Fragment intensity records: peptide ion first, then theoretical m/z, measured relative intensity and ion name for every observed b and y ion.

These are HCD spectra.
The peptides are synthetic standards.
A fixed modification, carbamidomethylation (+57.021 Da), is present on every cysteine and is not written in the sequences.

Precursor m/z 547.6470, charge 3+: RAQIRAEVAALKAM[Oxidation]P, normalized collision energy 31
116.0706 229 y1
263.1060 140 y2
313.1983 71 b5 2+
334.1431 51 y3
356.2041 18 b3
413.2381 120 b7 2+
462.2381 21 y4
498.2909 68 b9 2+
533.8094 303 b10 2+
590.3515 713 b11 2+
654.3989 999 b12 2+
689.9175 492 b13 2+
763.4352 101 b14 2+

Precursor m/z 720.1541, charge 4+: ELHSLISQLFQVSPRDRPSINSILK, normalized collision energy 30
147.1128 550 y1
260.1969 262 y2
380.1928 790 b3
467.2249 170 b4
580.3090 176 b5
693.3930 163 b6
729.0745 818 y19 3+
766.7691 691 y20 3+
804.4638 406 y21 3+
833.4745 999 y22 3+
835.7784 127 b22 3+
873.4731 232 b23 3+
879.1608 237 y23 3+
911.1678 143 b24 3+
929.0207 253 y16 2+
985.5627 108 y17 2+
1093.1080 130 y19 2+

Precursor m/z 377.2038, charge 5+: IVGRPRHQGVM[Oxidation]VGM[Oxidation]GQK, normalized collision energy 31
147.1128 439 y1
213.1598 62 b2
268.6285 15 y5 2+
275.1714 61 y2
315.5227 36 b8 3+
332.1928 494 y3
334.5299 394 b9 3+
367.5527 300 b10 3+
408.7512 57 b7 2+
416.5645 280 b11 3+
472.7805 70 b8 2+
479.2282 314 y4
501.2912 999 b9 2+
536.2497 277 y5
550.8254 769 b10 2+
624.3431 241 b11 2+
635.3181 83 y6

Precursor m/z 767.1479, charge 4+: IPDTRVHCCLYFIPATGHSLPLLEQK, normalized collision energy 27
147.1128 197 y1
211.1441 165 b2
275.1714 236 y2
326.1711 80 b3
327.1641 85 b8 3+
404.2140 79 y3
410.2272 63 b7 2+
490.2426 139 b8 2+
517.2980 76 y4
532.8086 158 y9 2+
561.3193 91 y10 2+
570.2579 464 b9 2+
583.3198 38 b5
591.6252 40 b14 3+
611.8431 107 y11 2+
626.7999 348 b10 2+
695.8881 999 y13 2+
708.3315 412 b11 2+
713.6803 70 b18 3+
727.4349 602 y6
742.6909 214 b19 3+
749.7148 46 y19 3+
752.4301 244 y14 2+
780.3856 189 b20 3+
781.8658 907 b12 2+
795.4012 42 y20 3+
812.7366 52 b21 3+
819.4471 225 b7
825.9643 330 y15 2+
838.4078 643 b13 2+
840.5189 162 y7
850.4313 127 b22 3+
907.4960 277 y16 2+
914.1403 170 y23 3+
922.4528 83 b15 2+
927.5510 340 y8
931.1401 67 b24 3+
952.4825 335 y24 3+
964.0380 70 y17 2+
972.9766 63 b16 2+
973.8263 258 b25 3+
979.4778 172 b8
984.8335 327 y25 3+
1001.4873 170 b17 2+
1044.0533 102 y18 2+
1113.5328 79 b19 2+
1121.6313 57 y10
1275.1432 44 b22 2+
1390.7689 283 y13
1562.7242 56 b12

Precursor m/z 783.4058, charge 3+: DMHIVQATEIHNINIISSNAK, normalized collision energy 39
147.1128 850 y1
218.1499 185 y2
332.1928 115 y3
384.1336 999 b3
419.2249 74 y4
497.2177 278 b4
506.2569 230 y5
596.2861 130 b5
619.3409 86 y6
638.3112 77 b11 2+
695.3326 135 b12 2+
795.3818 82 b7
846.4680 108 y8
1073.5950 69 y10

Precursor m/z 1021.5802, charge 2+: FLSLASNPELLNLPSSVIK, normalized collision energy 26
147.1128 66 y1
260.1969 127 y2
261.1598 72 b2
348.1918 109 b3
359.2653 51 y3
446.2973 35 y4
461.2758 40 b4
532.3130 133 b5
533.3293 50 y5
619.3450 61 b6
630.3821 813 y6
655.3900 58 y12 2+
712.4114 10 y13 2+
733.3879 172 b7
743.4662 184 y7
791.4460 13 y15 2+
830.4407 11 b8
847.9880 59 y16 2+
857.5091 330 y8
891.5040 66 y17 2+
948.0460 10 y18 2+
959.4833 36 b9
970.5931 233 y9
1072.5674 46 b10
1083.6772 89 y10
1185.6514 49 b11
1212.7198 56 y11
1299.6943 46 b12
1309.7726 999 y12
1412.7784 133 b13
1423.8156 163 y13
1510.8475 197 y14
1581.8846 88 y15

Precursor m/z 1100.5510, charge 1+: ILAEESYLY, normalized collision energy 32
182.0812 53 y1
227.1754 999 b2
295.1652 218 y2
298.2125 584 b3
427.2551 416 b4
458.2286 16 y3
556.2977 150 b5
643.3297 152 b6
806.3931 148 b7
919.4771 18 b8

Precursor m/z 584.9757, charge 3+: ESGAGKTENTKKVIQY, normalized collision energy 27
182.0812 914 y1
217.0819 287 b2
274.1034 87 b3
310.1397 309 y2
345.1405 49 b4
389.7447 28 y6 2+
402.1619 12 b5
423.2238 63 y3
440.2686 55 y7 2+
497.2900 164 y8 2+
522.2922 13 y4
530.2569 48 b6
561.8113 27 y9 2+
612.3351 173 y10 2+
616.3175 58 b12 2+
631.3046 25 b7
650.3872 130 y5
665.8517 102 b13 2+
676.3826 74 y11 2+
704.8934 526 y12 2+
722.3937 368 b14 2+
740.4119 142 y13 2+
768.9227 999 y14 2+
786.4230 450 b15 2+
812.4387 320 y15 2+
874.3901 17 b9
879.5298 22 y7
993.5728 19 y8
1223.6631 26 y10

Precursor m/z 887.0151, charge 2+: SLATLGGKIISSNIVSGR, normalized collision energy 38
175.1190 305 y1
201.1234 850 b2
232.1404 61 y2
272.1605 478 b3
319.1725 160 y3
373.2082 209 b4
418.2408 140 y4
531.3250 72 y5
543.3137 47 b6
644.3726 48 y13 2+
645.3679 81 y6
732.3999 185 y7
786.9570 57 y16 2+
819.4319 706 y8
932.5160 873 y9
1045.6000 739 y10
1173.6949 217 y11
1230.7164 335 y12
1287.7379 999 y13
1400.8220 328 y14
1501.8696 143 y15
1572.9067 64 y16

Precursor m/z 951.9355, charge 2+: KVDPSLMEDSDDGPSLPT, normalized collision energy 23
217.1183 999 y2
228.1707 13 b2
330.2024 52 y3
343.1976 69 b3
514.2871 22 y5
527.2824 11 b5
571.3086 20 y6
640.3665 73 b6
695.2956 16 b13 2+
743.8220 28 b14 2+
771.4069 62 b7
787.3380 115 b15 2+
843.8800 206 b16 2+
892.4064 40 b17 2+
900.4495 40 b8
1015.4765 18 b9
1102.5085 8 b10
1132.4641 12 y11
1217.5354 15 b11
1332.5624 25 b12
1389.5839 21 b13
1686.7527 29 b16

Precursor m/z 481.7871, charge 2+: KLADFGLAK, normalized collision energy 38
147.1128 740 y1
218.1499 999 y2
242.1863 151 b2
313.2234 76 b3
331.2340 259 y3
388.2554 442 y4
428.2504 87 b4
535.3239 821 y5
632.3402 203 b6
650.3508 261 y6
721.3879 900 y7
745.4243 65 b7
816.4614 61 b8
834.4720 626 y8